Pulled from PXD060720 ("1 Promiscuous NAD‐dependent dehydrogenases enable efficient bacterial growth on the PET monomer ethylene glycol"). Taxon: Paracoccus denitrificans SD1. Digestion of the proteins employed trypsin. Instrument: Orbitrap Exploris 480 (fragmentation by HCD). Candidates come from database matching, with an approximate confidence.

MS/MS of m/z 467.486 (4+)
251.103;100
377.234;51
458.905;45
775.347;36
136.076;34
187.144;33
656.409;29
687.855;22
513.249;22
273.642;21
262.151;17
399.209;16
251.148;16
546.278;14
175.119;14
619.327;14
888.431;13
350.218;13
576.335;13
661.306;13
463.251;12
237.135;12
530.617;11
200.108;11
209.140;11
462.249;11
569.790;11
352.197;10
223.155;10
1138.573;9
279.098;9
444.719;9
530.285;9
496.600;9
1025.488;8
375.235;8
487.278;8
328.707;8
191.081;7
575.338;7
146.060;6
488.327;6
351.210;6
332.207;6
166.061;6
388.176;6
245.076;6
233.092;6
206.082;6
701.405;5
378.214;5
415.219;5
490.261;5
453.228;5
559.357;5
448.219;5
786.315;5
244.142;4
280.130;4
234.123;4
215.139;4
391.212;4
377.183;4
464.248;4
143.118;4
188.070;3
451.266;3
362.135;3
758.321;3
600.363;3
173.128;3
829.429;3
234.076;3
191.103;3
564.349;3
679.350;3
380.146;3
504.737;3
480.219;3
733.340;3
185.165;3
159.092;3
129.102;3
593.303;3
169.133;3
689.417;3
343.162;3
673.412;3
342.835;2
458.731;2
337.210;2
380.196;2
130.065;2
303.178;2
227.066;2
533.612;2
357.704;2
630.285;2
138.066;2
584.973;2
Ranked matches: {"DYTLHVLHINDFHSR": 0.99}
Modified residues: none; Formula: C84H123N25O24; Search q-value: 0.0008; Protein's organism: Paracoccus denitrificans; Specificity: one end was not made by the enzyme; Order not fixed by the main ion series: D1-Y2
Peaks accounted for: [(136.08, "immonium Y"), (175.12, "y1"), (187.14, "int(TL-CO)"), (191.10, "y3-H2O++"), (200.11, "y3++"), (209.14, "int(HV-CO)"), (215.14, "int(TL)"), (223.16, "int(LH-CO)"), (237.14, "int(HV)"), (244.14, "y2-H2O"), (251.10, "a2"), (251.15, "int(LH)"), (262.15, "y2"), (273.64, "y4++"), (279.10, "b2"), (343.16, "int(IND)"), (350.22, "int(LHV)"), (352.20, "int(TLH)"), (362.14, "b3-H2O"), (380.15, "b3"), (380.20, "y9+++"), (388.18, "y6++"), (399.21, "y3"), (444.72, "y7++"), (451.27, "int(TLHV)"), (458.91, "y11+++"), (480.22, "int(HIND)"), (487.28, "int(HVLH)"), (496.60, "y12+++"), (504.74, "y8-NH3++"), (513.25, "y8++"), (530.29, "y13+++"), (530.62, "y13+++ M+1"), (546.28, "y4"), (569.79, "y9++"), (619.33, "y10++"), (630.29, "b5"), (661.31, "y5"), (687.86, "y11++"), (758.32, "y6-NH3"), (775.35, "y6"), (888.43, "y7"), (1025.49, "y8"), (1138.57, "y9")]